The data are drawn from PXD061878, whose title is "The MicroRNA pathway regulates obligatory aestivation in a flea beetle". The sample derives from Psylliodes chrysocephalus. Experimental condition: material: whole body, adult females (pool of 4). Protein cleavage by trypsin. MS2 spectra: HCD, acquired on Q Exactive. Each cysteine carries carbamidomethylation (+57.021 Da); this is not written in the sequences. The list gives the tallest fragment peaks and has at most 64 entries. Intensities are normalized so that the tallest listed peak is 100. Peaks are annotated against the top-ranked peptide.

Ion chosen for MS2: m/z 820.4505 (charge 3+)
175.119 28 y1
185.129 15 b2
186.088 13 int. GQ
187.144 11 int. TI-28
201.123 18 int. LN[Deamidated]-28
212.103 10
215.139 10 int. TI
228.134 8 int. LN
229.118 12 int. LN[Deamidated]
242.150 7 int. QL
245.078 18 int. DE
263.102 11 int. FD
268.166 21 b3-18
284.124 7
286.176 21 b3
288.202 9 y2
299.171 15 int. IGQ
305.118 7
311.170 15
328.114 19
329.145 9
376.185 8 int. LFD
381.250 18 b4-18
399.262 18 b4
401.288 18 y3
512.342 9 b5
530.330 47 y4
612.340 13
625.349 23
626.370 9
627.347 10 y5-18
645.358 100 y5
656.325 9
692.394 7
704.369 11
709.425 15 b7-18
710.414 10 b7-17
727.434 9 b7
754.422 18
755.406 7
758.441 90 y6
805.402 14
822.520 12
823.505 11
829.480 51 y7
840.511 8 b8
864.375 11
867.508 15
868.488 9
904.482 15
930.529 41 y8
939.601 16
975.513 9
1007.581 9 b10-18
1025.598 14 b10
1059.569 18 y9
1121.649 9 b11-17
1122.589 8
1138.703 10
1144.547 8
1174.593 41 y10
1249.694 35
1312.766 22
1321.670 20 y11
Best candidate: IATILNTIGQLFDETALN[Deamidated]ELIR 99%
Modifications: deamidation on N18; Molecular formula: C110H183N27O36; Monoisotopic mass: 2458.3319 Da; Mass error: -0.9 ppm; Explained intensity: 68%; Bonds covered: 18 of 21; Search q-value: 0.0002; From protein: EF-hand domain-containing protein (PSYICH_LOCUS7317, A0A9P0CXV4); Organism: Psylliodes chrysocephalus